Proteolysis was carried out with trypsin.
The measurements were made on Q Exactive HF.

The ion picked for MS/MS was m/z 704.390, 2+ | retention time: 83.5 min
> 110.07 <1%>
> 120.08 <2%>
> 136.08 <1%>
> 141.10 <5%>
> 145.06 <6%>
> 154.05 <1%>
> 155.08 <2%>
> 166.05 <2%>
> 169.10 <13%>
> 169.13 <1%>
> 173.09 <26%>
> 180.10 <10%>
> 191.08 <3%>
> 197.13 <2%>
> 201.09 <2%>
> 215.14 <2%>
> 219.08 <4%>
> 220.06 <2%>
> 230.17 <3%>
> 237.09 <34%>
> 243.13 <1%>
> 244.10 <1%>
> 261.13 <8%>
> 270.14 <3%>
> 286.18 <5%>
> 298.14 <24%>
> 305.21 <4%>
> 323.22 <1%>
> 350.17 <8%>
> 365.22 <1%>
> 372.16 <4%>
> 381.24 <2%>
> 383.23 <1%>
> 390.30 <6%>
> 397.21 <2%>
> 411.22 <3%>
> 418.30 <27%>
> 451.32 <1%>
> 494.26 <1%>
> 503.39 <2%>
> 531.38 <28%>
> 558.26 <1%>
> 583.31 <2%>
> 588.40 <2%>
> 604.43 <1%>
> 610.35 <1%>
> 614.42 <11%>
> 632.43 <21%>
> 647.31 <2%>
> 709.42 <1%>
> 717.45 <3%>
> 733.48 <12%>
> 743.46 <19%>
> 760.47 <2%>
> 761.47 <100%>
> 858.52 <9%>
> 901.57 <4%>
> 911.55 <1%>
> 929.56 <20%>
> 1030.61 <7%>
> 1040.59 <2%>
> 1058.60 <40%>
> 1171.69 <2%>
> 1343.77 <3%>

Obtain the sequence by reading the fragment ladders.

The neutral mass calculated from the precursor m/z 704.390 and charge 2+ is 1406.765 Da.

Stepping through the y ions from the C-terminus, beginning from water plus a proton (19.018):
y2 237.09: +218.07 = a gap consistent with A + M(+15.99), or M + S
y3 350.17: +113.08 = L/I
y(n) 647.31: +297.14 = residues left unassigned
MH+ minus the last y ion: 760.46 = residues left unassigned

From the N-terminus, the b series, with one proton (1.007) as its origin:
b1 418.30: +417.29 = L/I with the terminal +304.21
b2 531.38: +113.08 = L/I
b3 632.43: +101.05 = T
b4 761.47: +129.04 = E
b5 858.52: +97.05 = P
b6 929.56: +71.04 = A
b7 1058.60: +129.04 = E
b8 1171.69: +113.09 = L/I
Remaining mass between the last b ion and MH+ - H2O: 218.07 = a gap consistent with A + M(+15.99), or M + S

From these steps alone: [TMTpro]-LLTEPAEL<gap 218.07>. Leu and Ile weigh the same, so both are written L.

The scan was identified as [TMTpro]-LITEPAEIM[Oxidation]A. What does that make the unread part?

- M[Oxidation]A: calculated 218.073, observed 218.07
The peptide's calculated mass is 1406.765 Da.

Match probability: 0.99
Assignments:
- 141.10: int(PA-CO)
- 169.10: int(PA)
- 173.09: y2-CH4SO+
- 197.13: int(IT-H2O)
- 201.09: int(AE)
- 215.14: int(IT)
- 219.08: y2-H2O+
- 237.09: y2+
- 243.13: int(EI)
- 261.13: int(IM[Oxidation])
- 286.18: y3-CH4SO+
- 298.14: int(EPA)
- 305.21: cleaved tag
- 350.17: y3+
- 390.30: a1+
- 411.22: int(PAEI)
- 418.30: b1+
- 503.39: a2+
- 531.38: b2+
- 558.26: int(PAEIM[Oxidation])
- 583.31: y6-CH4SO+
- 604.43: a3+
- 614.42: b3-H2O+
- 632.43: b3+
- 647.31: y6+
- 733.48: a4+
- 743.46: b4-H2O+
- 761.47: b4+
- 858.52: b5+
- 901.57: a6+
- 911.55: b6-H2O+
- 929.56: b6+
- 1030.61: a7+
- 1040.59: b7-H2O+
- 1058.60: b7+
- 1171.69: b8+